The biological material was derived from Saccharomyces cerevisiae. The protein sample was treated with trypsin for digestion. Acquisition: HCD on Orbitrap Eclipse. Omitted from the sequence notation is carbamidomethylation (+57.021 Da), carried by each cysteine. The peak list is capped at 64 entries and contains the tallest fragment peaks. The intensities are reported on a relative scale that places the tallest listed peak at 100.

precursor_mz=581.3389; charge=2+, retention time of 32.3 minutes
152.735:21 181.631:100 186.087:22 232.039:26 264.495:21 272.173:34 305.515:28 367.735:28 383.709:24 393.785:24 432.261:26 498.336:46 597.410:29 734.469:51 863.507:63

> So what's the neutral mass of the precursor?
From (m/z − 1.00728) × 2 we get 1160.663 Da.

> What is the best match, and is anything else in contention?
{"NAIEHVIIPR": 0.99}

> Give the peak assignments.
y2 = 272.173, y4 = 498.336, y5 = 597.410, y6 = 734.469, y6^2 = 367.735, y7 = 863.507, y7^2 = 432.261, b2 = 186.087